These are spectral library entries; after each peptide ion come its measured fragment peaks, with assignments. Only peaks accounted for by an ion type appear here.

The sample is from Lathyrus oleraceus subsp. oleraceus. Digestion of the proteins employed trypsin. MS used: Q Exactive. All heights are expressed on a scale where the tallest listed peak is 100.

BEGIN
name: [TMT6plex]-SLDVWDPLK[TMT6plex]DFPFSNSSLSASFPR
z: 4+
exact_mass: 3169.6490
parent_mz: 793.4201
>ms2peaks
120.081=33 Imm-F
159.091=36 Imm-W
175.119=10 y_1
230.170=39 cleaved tag
245.128=11 y_4-NH3²⁺
255.145=31 y_2-NH3
272.171=15 y_2
317.202=11 b_1
473.292=10 K[TMT6plex]D internal
506.272=17 y_4
545.313=100 b_3
568.402=9 PLK[TMT6plex] internal
577.309=21 y_5
616.387=8 a_4
644.381=49 b_4
664.341=52 y_6
683.428=60 DPLK[TMT6plex] internal
777.425=19 y_7
864.458=21 y_8
945.486=68 b_6
951.488=14 y_9
1065.532=8 y_10
1152.567=10 y_11
1512.876=8 b_9
1627.909=90 b_10
1746.979=9 a_11
1774.980=22 b_11
END
Confidence: firm, 99%

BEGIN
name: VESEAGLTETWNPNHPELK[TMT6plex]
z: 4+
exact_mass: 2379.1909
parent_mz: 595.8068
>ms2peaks
110.072=21 Imm-H
159.092=26 Imm-W
189.087=6 ES-CO internal
199.071=4 ES-H2O internal
201.123=15 a_2
203.103=3 TE-CO internal
212.103=7 NP internal
213.087=5 TE-H2O internal
217.081=9 ES internal
227.103=4 PE internal
229.119=11 b_2
230.170=9 cleaved tag
231.098=5 TE internal
252.109=4 NH internal
260.139=4 TW-CO internal
270.109=3 SEA-H2O internal
288.119=4 SEA internal
288.134=4 TW internal
349.162=8 PNH internal
376.276=16 y_1
489.360=20 y_2
618.402=13 y_3
715.455=100 y_4
834.504=14 y_5-H2O
852.514=16 y_5
966.553=4 y_6
1046.581=8 y_7-NH3
1063.610=18 y_7
1177.653=5 y_8
END
Confidence: firm, 99%

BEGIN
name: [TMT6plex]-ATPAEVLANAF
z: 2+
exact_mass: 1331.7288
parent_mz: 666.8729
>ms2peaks
120.081=6 Imm-F
157.134=2 LA-CO internal
158.092=6 AN-CO internal
166.086=4 y_1
185.128=3 LA internal
186.087=9 AN internal
230.170=11 cleaved tag
237.123=2 y_2
257.124=2 ANA internal
273.212=3 a_1
298.140=3 PAE internal
299.171=2 LAN internal
301.207=7 b_1
374.259=3 a_2
402.255=23 b_2
499.307=5 b_3
542.351=3 a_4
570.344=16 b_4
671.392=13 a_5
699.387=100 b_5
770.461=7 a_6
798.456=43 b_6
911.539=5 b_7
END
Confidence: firm, 99%